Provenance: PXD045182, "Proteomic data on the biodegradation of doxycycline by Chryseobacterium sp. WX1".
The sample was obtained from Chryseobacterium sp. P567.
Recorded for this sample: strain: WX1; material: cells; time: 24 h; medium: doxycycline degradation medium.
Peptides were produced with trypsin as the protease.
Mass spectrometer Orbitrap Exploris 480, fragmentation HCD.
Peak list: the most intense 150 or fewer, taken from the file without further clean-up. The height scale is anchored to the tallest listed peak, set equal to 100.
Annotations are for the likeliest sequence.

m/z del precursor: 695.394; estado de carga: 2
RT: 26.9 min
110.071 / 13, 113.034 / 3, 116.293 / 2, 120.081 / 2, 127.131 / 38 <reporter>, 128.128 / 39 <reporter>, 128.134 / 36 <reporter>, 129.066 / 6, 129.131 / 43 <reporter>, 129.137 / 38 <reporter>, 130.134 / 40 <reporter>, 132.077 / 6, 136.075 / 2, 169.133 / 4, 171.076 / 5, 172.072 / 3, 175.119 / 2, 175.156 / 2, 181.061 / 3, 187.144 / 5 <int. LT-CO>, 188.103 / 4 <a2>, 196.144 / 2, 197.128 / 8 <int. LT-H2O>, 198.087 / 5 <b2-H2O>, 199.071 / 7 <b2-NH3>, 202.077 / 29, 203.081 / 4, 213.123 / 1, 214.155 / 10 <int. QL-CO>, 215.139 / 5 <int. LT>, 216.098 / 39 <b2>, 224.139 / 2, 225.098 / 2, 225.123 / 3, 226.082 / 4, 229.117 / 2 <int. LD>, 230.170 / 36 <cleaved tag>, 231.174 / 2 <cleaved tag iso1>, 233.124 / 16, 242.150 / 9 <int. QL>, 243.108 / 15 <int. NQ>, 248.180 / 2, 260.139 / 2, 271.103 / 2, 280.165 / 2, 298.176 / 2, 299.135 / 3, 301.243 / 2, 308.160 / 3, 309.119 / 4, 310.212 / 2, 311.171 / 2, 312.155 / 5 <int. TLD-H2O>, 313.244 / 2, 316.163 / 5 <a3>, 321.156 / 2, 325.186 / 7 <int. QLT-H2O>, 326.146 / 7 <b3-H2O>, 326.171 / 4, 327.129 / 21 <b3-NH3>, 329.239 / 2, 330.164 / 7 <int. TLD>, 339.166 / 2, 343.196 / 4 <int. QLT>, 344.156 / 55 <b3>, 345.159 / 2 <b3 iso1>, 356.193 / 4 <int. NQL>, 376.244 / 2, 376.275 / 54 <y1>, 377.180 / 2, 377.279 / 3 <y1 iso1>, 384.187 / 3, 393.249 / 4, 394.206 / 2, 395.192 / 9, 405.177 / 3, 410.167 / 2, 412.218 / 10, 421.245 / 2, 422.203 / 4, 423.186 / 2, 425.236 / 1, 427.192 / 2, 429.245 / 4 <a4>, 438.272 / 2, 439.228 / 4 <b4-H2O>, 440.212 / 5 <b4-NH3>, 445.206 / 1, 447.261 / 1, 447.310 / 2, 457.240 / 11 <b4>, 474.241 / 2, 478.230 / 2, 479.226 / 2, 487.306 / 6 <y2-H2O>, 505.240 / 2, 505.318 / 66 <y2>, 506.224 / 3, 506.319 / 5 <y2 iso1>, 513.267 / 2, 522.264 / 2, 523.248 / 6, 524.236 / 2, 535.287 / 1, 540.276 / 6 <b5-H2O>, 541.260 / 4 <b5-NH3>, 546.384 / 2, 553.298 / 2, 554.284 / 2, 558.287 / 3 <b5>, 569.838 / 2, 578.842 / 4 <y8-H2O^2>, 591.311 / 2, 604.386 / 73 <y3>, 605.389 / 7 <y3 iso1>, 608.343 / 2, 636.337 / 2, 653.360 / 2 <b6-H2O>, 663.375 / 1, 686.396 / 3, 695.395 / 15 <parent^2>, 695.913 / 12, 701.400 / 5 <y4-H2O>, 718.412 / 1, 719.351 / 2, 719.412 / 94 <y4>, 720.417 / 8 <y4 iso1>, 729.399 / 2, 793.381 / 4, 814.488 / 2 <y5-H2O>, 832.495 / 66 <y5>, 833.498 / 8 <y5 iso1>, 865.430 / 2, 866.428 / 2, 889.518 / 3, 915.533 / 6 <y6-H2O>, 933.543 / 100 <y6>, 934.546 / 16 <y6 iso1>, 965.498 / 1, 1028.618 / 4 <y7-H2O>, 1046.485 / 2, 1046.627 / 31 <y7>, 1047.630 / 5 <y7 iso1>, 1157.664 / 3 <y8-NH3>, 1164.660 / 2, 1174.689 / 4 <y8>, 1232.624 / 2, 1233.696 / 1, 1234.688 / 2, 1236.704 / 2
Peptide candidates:
* TNQLTLDVEK(+229.16) (prob. 99%)
Chemical formula: C57[13C]4H105N14[15N]O21 | Monoisotopic mass: 1388.7714 Da | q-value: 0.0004 | Observed mass: 1388.773 Da | Residues whose order the peaks leave open: T1-N2